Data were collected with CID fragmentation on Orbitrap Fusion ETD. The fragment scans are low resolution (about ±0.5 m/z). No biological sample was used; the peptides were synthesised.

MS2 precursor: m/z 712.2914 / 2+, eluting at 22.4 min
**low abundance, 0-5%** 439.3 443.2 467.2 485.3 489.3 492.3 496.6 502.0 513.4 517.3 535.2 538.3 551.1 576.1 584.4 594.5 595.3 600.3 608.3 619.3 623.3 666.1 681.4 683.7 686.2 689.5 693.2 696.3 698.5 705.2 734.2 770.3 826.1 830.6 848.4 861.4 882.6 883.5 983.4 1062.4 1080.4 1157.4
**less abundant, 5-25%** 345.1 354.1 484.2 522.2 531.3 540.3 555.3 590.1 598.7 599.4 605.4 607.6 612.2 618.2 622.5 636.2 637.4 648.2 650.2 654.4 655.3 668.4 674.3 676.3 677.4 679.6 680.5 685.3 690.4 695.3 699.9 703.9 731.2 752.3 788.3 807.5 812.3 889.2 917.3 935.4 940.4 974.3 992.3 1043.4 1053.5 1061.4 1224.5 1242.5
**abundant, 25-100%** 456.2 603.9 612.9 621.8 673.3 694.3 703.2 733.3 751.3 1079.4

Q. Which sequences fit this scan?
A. EHGPNTDPSGSYY - 0.99

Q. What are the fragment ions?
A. {"345.1": "y(2)", "489.3": "y(4)", "535.2": "b(5)", "540.3": "b(11)^2+", "576.1": "y(5)", "618.2": "b(6)-H2O", "621.8": "b(12)^2+", "636.2": "b(6)", "673.3": "y(6)", "674.3": "y(6) isotope", "703.2": "p-H2O^2+", "733.3": "b(7)-H2O", "751.3": "b(7)", "752.3": "b(7) isotope", "770.3": "y(7)-H2O", "788.3": "y(7)", "848.4": "b(8)", "917.3": "b(9)-H2O", "935.4": "b(9)", "974.3": "b(10)-H2O", "992.3": "b(10)", "1061.4": "b(11)-H2O", "1079.4": "b(11)", "1080.4": "b(11) isotope", "1157.4": "y(11)", "1224.5": "b(12)-H2O", "1242.5": "b(12)"}

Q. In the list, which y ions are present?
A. y2, y4, y5, y6, y7 and y11.

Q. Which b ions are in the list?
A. b5, b6, b7, b8, b9, b10, b11 and b12.

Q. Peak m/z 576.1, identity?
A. m/z 576.1 is due to y(5), that is, the last 5 residues (SGSYY), charge 1+.